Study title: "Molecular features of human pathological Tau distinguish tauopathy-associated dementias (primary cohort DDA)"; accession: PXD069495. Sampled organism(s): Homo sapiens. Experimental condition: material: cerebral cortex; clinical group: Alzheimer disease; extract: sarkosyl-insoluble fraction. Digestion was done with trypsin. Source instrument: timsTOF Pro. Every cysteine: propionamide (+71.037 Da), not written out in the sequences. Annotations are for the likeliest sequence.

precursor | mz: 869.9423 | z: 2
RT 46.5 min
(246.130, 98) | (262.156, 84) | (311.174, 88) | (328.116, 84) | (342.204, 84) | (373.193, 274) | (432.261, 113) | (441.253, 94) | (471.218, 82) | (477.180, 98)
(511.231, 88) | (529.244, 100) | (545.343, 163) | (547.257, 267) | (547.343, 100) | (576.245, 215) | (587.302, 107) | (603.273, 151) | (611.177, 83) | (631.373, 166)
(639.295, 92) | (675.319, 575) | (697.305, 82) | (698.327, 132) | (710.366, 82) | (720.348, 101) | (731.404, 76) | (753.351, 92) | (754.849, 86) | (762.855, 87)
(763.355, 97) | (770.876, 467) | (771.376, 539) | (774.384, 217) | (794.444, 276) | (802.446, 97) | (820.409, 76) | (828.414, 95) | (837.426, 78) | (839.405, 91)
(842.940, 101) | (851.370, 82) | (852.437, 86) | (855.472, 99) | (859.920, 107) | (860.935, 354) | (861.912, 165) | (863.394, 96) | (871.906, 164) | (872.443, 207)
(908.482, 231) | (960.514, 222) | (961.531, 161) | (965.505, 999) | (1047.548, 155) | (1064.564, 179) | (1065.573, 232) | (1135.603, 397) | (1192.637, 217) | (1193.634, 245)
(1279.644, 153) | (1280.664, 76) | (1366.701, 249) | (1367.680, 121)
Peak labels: 631.373 y7, 794.444 y8 +Y, 908.482 y9 +N, 965.505 y10 +G, 1064.564 y11 +V, 1135.603 y12 +A, 1192.637 y13 +G, 1279.644 y14 +S, 1366.701 y15 +S, 770.876 y16^2 +C, 820.409 y17^2 +V, 373.193 b3 +VVC, 547.257 b5 +SS, 675.319 b7 +GA, 774.384 b8 +V, 1047.548 y11-NH3, 529.244 b5-H2O, 860.935 precursor-H2O^2, 771.376 y16^2 13C, 1065.573 y11 13C, 1193.634 y13 13C
Best hit: VVCSSGAVGNYSGGLAVK (prob. 0.99)
Precursor error: -1.1 ppm; Explained intensity: 57%; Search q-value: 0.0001; Protein: Methylated-DNA--protein-cysteine methyltransferase (MGMT, P16455); Organism: Homo sapiens; Order not shown by the fragments: S12-K18